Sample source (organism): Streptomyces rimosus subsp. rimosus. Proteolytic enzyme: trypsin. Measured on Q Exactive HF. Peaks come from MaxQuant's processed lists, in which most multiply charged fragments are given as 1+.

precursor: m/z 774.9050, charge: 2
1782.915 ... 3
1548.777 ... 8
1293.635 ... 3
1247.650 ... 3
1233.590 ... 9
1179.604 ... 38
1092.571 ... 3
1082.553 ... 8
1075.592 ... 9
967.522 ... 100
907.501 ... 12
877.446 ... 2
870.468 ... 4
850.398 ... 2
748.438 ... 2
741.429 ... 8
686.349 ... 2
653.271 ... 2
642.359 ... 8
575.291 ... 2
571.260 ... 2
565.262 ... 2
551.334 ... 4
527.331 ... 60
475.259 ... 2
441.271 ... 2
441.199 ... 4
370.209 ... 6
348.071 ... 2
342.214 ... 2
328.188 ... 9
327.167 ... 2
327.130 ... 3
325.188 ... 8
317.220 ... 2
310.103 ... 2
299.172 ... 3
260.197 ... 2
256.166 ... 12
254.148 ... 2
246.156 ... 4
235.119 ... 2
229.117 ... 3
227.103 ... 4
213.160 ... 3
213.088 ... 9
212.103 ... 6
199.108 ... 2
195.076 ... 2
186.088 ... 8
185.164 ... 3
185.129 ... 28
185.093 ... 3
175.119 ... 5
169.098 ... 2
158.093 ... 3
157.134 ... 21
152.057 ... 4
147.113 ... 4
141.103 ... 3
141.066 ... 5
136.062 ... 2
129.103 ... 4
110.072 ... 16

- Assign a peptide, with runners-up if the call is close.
  ALANPDPEVDPAIAR
Confidence in the match: 99%

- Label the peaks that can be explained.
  [(175.119, "y1 +R"), (246.156, "y2 +A"), (527.331, "y5 +PAI"), (642.359, "y6 +D"), (741.429, "y7 +V"), (870.468, "y8 +E"), (967.522, "y9 +P"), (1082.553, "y10 +D"), (1179.604, "y11 +P"), (1293.635, "y12 +N"), (185.129, "b2 +AL"), (256.166, "b3 +A"), (370.209, "b4 +N"), (158.093, "y1-NH3"), (342.214, "y3-NH3"), (475.259, "y9-H2O++"), (565.262, "b6-NH3"), (157.134, "a2"), (141.103, "int(PA-CO)"), (169.098, "int(PA)"), (185.093, "int(PD-CO)"), (186.088, "int(AN)"), (199.108, "int(PE-CO)"), (212.103, "int(NP)"), (213.088, "int(PD)"), (227.103, "int(PE)"), (229.117, "int(EV)"), (299.172, "int(LAN)"), (327.130, "int(NPD)"), (441.199, "int(DPEV)")]

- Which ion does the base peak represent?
  Ion y9 is the peak at m/z 967.522: the last 9 residues (PEVDPAIAR), charge 1+.

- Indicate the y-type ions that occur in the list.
  y1, y2, y5, y6, y7, y8, y9, y10, y11 and y12.

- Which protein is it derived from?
  NAD-dependent malic enzyme (SRIMR7_25460, A0ABY3Z5E4), residues 365 to 379.

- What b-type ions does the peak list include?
  b2, b3 and b4.